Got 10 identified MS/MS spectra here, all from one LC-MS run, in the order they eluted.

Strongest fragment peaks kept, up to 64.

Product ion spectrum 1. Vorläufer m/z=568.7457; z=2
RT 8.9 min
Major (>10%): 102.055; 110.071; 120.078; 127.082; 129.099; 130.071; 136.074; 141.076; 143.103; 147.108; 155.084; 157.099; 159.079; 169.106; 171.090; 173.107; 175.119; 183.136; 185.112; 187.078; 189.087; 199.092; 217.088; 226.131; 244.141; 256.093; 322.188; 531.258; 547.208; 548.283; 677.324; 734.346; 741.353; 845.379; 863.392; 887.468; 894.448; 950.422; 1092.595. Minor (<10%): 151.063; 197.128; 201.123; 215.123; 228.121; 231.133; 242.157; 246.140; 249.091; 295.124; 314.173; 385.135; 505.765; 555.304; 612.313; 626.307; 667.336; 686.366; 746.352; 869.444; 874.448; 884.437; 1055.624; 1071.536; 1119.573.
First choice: DASEGEPEFR 0.99
Formula: C47H69N13O20
Monoisotopic mass: 1135.4782 Da
Share of listed intensity explained: 40%
Backbone bonds with an ion: 7 of 9
Residues whose order the peaks leave open: D1-A2, P7-E8
Fragment annotation:
734.346 → y6
548.283 → y4
159.079 → a2
950.422 → y8
863.392 → y7
322.188 → y2
102.055 → Imm-E
120.078 → Imm-F
175.119 → y1
256.093 → b3-H2O
677.324 → y5
531.258 → y4-NH3
845.379 → y7-H2O
385.135 → b4-H2O

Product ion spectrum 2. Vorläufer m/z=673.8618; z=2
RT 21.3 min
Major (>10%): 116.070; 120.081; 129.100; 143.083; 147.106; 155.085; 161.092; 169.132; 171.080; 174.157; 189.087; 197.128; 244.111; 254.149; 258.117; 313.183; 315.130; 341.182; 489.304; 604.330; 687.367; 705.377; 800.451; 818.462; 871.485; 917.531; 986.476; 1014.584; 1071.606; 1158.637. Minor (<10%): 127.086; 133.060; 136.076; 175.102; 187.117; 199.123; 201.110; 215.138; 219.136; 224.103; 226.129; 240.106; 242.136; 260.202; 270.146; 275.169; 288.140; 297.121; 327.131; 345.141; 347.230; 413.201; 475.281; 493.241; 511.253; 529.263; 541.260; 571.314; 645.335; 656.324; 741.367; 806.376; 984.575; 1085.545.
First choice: STSGPVITDAASLK 0.99
Formula: C57H99N15O22
Monoisotopic mass: 1345.7089 Da
Share of listed intensity explained: 63%
Backbone bonds with an ion: 9 of 13
Residues whose order the peaks leave open: S1-T2, S12-K14
Fragment annotation:
818.462 → y8
1014.584 → y10
705.377 → y7
687.367 → y7-H2O
1158.637 → y12
1071.606 → y11
189.087 → b2
917.531 → y9
161.092 → a2
800.451 → y8-H2O
169.132 → int. PV-CO
143.083 → int. AA
489.304 → y5
604.330 → y6
197.128 → int. PV
315.130 → b4-H2O
254.149 → int. GPV
341.182 → int. SGPV
347.230 → y3
511.253 → b6-H2O
529.263 → b6
571.314 → y12-NH3 2+
345.141 → int. DAAS
215.138 → int. IT

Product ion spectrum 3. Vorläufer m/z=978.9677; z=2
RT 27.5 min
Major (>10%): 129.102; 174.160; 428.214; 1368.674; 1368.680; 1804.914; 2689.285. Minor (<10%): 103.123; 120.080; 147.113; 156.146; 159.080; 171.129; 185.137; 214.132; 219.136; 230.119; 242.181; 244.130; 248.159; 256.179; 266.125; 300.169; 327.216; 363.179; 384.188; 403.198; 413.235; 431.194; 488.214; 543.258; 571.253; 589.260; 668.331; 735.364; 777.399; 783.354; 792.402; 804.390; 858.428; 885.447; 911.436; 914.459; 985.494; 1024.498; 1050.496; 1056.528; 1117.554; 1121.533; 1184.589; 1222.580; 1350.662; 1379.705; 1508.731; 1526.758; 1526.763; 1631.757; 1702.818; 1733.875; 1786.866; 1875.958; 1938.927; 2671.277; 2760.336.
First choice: (-17.03)-QYGVGTPSGAAAHTVEEATK 0.99
Formula: C84H129N23O31
Monoisotopic mass: 1955.9225 Da
Share of listed intensity explained: 38%
Backbone bonds with an ion: 10 of 19
Residues whose order the peaks leave open: Q1-V4, P7-S8, G9-A10, T14-A18
Fragment annotation:
129.102 → y1-H2O
1368.674 → y14
403.198 → a4
147.113 → y1
914.459 → y8
431.194 → b4
1184.589 → y12
1056.528 → y10
589.260 → b6
777.399 → y7
488.214 → b5
985.494 → y9
1350.662 → y14-H2O
1508.731 → y16-H2O
571.253 → b6-H2O
735.364 → y15 2+
248.159 → y2

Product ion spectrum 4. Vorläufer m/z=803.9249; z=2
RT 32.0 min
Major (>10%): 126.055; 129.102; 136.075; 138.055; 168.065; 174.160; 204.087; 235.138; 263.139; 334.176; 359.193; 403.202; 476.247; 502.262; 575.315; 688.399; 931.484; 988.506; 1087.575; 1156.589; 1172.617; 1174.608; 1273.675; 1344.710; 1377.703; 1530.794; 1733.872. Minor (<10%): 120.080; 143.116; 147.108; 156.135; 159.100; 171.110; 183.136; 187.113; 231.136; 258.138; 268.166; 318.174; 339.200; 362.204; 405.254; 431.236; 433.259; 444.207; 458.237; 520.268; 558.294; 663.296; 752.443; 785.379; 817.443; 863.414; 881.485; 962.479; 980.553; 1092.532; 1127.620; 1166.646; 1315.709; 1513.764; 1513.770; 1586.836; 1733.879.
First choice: VYAVSVGNELVNSGAK 0.99
Formula: C70H115N19O24
Monoisotopic mass: 1605.8362 Da
Share of listed intensity explained: 54%
Backbone bonds with an ion: 11 of 15
Residues whose order the peaks leave open: V1-Y2, S13-K16
Fragment annotation:
1174.608 → y12
988.506 → y10
334.176 → b3
129.102 → y1-H2O
263.139 → b2
1087.575 → y11
1344.710 → y14
1273.675 → y13
476.247 → y5
136.075 → Imm-Y
502.262 → b5-H2O
931.484 → y9
688.399 → y7
575.315 → y6
1156.589 → y12-H2O
817.443 → y8
362.204 → y4
458.237 → y5-H2O
558.294 → y6-NH3

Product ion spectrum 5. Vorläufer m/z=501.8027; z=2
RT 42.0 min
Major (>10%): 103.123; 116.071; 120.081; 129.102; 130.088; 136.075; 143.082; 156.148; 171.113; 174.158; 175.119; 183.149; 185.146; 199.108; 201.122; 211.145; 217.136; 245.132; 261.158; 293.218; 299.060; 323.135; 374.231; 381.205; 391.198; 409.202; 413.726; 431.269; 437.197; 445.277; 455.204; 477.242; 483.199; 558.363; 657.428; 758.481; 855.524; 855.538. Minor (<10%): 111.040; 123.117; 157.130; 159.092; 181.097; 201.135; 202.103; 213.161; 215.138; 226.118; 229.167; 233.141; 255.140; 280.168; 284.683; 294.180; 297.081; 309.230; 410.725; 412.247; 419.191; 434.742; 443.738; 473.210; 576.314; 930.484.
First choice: FPTVLALNK 0.99
Formula: C48H79N11O12
Monoisotopic mass: 1001.5910 Da
Share of listed intensity explained: 35%
Backbone bonds with an ion: 6 of 8
Residues whose order the peaks leave open: A6-L7, N8-K9
Fragment annotation:
129.102 → y1-H2O
120.081 → Imm-F
758.481 → y7
558.363 → y5
657.428 → y6
261.158 → y2
217.136 → a2
855.524 → y8
130.088 → y1-NH3
445.277 → y4
245.132 → b2

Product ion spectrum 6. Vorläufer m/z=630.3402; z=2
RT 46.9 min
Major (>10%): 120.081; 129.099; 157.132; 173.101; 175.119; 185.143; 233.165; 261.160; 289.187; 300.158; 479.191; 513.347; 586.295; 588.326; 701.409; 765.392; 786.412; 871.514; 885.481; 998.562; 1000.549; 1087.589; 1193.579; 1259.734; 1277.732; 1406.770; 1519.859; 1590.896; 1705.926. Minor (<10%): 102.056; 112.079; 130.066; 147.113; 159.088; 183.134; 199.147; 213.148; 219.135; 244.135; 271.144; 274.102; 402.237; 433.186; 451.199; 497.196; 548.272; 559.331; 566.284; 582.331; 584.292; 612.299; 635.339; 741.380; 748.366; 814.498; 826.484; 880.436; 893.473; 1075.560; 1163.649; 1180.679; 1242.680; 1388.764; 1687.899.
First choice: TASEGLLWLNR 0.90
Formula: C56H90N16O17
Monoisotopic mass: 1258.6670 Da
Share of listed intensity explained: 16%
Backbone bonds with an ion: 7 of 10
Residues whose order the peaks leave open: T1-A2, W8-N10
Fragment annotation:
1087.589 → y9
871.514 → y7
701.409 → y5
588.326 → y4
175.119 → y1
1000.549 → y8
814.498 → y6
102.056 → Imm-E

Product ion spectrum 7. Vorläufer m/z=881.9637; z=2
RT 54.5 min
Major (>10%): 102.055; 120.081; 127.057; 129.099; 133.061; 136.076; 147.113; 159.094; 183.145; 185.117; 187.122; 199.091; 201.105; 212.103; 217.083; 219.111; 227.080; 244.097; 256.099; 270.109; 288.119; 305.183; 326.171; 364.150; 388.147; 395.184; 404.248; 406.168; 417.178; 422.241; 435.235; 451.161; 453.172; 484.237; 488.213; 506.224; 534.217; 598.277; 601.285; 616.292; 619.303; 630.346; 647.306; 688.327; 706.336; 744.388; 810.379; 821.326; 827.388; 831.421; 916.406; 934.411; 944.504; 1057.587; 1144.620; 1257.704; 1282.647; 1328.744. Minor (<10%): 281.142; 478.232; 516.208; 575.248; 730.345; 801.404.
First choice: ASEFAISLLSNPEVASK 0.99
Formula: C78H127N19O27
Monoisotopic mass: 1761.9149 Da
Share of listed intensity explained: 54%
Backbone bonds with an ion: 12 of 16
Residues whose order the peaks leave open: A1-E3, P12-E13, A15-S16
Fragment annotation:
1144.620 → y11
630.346 → y6
831.421 → y8
944.504 → y9
1257.704 → y12
217.083 → int. SE
1057.587 → y10
212.103 → int. NP
120.081 → Imm-F
744.388 → y7
506.224 → b5
270.109 → b3-H2O
288.119 → b3
688.327 → b7-H2O
488.213 → b5-H2O
1328.744 → y13
305.183 → y3
219.111 → int. FA
417.178 → b4-H2O
102.055 → Imm-E
619.303 → b6
364.150 → int. SEF
484.237 → int. PEVAS
706.336 → b7
404.248 → y4
326.171 → int. PEV
147.113 → y1
478.232 → a5

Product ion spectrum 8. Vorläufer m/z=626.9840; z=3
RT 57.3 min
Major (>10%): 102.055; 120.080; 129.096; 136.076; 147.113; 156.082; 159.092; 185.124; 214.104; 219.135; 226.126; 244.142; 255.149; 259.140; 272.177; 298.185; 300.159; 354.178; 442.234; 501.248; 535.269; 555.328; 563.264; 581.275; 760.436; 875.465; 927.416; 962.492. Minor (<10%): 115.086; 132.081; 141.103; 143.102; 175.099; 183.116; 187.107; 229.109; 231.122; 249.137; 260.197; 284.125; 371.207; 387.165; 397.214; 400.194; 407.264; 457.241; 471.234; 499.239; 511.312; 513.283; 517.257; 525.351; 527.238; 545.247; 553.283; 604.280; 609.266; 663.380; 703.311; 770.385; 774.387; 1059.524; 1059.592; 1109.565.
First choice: WIAAAQEFSDPQQFLK 0.99
Formula: C88H127N21O25
Monoisotopic mass: 1877.9312 Da
Share of listed intensity explained: 44%
Backbone bonds with an ion: 10 of 15
Residues whose order the peaks leave open: W1-A3, Q6-E7
Fragment annotation:
120.080 → Imm-F
760.436 → y6
272.177 → a2
102.055 → Imm-E
962.492 → y8
147.113 → y1
354.178 → int. PQQ
159.092 → Imm-W
501.248 → int. PQQF
875.465 → y7
770.385 → b7
371.207 → b3
513.283 → b5
1109.565 → y9
407.264 → y3
663.380 → y5
260.197 → y2

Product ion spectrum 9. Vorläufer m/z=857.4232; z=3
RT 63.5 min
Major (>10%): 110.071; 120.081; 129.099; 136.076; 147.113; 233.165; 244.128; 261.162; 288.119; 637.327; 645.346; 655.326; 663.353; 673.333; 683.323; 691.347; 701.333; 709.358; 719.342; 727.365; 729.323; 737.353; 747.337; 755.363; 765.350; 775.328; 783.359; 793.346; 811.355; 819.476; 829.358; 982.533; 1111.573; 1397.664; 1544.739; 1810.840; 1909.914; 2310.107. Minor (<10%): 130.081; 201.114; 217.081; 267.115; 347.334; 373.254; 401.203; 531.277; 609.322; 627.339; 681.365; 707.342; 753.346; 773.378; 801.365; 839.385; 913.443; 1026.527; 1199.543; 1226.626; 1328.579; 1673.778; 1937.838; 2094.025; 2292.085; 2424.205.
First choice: FLSEAIVHEFGNDEYFNNALLK 0.99
Formula: C119H172N28O36
Monoisotopic mass: 2569.2489 Da
Share of listed intensity explained: 36%
Backbone bonds with an ion: 12 of 21
Residues whose order the peaks leave open: F1-L2, S3-E4, A5-I6, G11-N12, F16-L21
Fragment annotation:
120.081 → Imm-F
233.165 → a2
2310.107 → y20
1810.840 → y15
261.162 → b2
819.476 → y7
136.076 → Imm-Y
982.533 → y8
288.119 → int. SEA
1111.573 → y9
1544.739 → y13
1909.914 → y16
1397.664 → y12
110.071 → Imm-H
147.113 → y1
2292.085 → y20-H2O
401.203 → int. LSEA
2094.025 → y18
1673.778 → y14
1026.527 → b9
1226.626 → y10

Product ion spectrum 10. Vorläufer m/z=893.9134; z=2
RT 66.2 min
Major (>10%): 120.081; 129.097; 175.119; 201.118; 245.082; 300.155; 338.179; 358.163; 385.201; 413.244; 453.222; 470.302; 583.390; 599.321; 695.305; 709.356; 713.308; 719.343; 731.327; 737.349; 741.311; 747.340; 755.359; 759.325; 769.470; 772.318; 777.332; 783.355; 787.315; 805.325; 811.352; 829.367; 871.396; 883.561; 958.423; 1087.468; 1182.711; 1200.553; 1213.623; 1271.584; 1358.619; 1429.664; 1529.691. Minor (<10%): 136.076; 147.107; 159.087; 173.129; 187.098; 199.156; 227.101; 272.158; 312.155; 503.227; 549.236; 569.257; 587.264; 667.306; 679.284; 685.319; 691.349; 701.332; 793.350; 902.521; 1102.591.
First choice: EDIASALESVGFDDYR 0.99
Formula: C77H115N19O30
Monoisotopic mass: 1785.8057 Da
Share of listed intensity explained: 30%
Backbone bonds with an ion: 10 of 15
Residues whose order the peaks leave open: E1-I3, G11-D14
Fragment annotation:
300.155 → int. DIA
1087.468 → y9
958.423 → y8
1200.553 → y10
772.318 → y6
1358.619 → y12
338.179 → y2
1271.584 → y11
1429.664 → y13
871.396 → y7
120.081 → Imm-F
175.119 → y1
358.163 → b3
136.076 → Imm-Y
569.257 → b6-H2O
272.158 → int. IAS
587.264 → b6

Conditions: The protein sample was treated with trypsin for digestion.